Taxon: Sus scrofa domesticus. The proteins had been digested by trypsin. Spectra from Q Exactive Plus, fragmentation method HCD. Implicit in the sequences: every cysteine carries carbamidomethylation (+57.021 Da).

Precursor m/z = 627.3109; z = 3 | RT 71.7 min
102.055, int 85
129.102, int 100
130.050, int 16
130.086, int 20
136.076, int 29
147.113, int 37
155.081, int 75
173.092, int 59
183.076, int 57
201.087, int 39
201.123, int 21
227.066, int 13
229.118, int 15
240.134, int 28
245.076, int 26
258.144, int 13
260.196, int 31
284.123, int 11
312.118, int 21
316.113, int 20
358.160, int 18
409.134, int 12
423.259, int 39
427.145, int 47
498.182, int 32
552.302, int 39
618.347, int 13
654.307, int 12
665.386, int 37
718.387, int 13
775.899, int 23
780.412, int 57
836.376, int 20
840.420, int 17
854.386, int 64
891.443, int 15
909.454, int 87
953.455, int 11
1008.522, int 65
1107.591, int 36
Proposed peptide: EAEDAEKVVEDIEYLK
Match probability: 99%
Chemical formula: C82H130N18O32; Intensity explained: 89%; Neutral mass: 1878.911 Da; Stretches of unproven order: E1-A2, A5-E6
Assignments: y1-H2O at 129.102 | y7 at 909.454 | a1 at 102.055 | y8 at 1008.522 | b8-H2O at 854.386 | a2 at 173.092 | b2-H2O at 183.076 | y6 at 780.412 | b4-H2O at 427.145 | y4 at 552.302 | y3 at 423.259 | b2 at 201.087 | y5 at 665.386 | y1 at 147.113 | y9 at 1107.591 | b5-H2O at 498.182 | y2 at 260.196 | immonium Y at 136.076 | internal-EK-H2O at 240.134 | internal-ED at 245.076 | y13 2+ at 775.899 | internal-VE-CO at 201.123 | b3-H2O at 312.118 | y1-NH3 at 130.086 | internal-AED at 316.113 | internal-EDI at 358.160 | y14 2+ at 840.420 | internal-VE at 229.118 | y7-H2O at 891.443 | y10 2+ at 618.347 | internal-ED-H2O at 227.066 | internal-EK at 258.144 | y12 2+ at 718.387 | b9-H2O at 953.455